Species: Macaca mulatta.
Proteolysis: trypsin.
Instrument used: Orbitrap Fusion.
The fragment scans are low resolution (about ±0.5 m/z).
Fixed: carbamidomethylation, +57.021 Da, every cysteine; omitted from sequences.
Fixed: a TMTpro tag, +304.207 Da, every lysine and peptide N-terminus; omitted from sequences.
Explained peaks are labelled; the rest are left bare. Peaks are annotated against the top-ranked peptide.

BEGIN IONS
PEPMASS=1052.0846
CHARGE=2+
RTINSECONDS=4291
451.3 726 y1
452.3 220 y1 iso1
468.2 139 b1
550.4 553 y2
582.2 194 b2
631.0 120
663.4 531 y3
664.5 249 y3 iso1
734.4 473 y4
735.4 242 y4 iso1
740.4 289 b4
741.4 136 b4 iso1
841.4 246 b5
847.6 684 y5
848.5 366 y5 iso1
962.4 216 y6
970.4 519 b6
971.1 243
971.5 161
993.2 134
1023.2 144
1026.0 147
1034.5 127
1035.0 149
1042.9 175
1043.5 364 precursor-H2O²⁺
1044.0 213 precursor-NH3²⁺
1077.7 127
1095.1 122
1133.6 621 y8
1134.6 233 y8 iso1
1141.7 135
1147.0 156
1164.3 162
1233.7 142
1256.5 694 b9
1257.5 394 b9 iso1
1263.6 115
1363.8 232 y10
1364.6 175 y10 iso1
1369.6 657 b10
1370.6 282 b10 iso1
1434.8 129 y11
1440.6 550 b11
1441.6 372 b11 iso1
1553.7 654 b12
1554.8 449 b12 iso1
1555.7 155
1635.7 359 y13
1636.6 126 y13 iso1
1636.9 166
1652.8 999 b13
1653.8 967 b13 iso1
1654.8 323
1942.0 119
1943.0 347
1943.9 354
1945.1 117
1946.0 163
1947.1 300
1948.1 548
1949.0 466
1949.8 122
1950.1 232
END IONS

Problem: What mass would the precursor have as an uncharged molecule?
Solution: In daltons, 2102.155, from (m/z − 1.00728) × 2.

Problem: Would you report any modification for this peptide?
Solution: No, nothing to report.

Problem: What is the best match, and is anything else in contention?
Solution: YNSATEGNDIALVK, 0.99

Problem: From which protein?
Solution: Acrosin (ACR, F7G426), residues 134 to 147 (not unique: other genes encoding it, 1).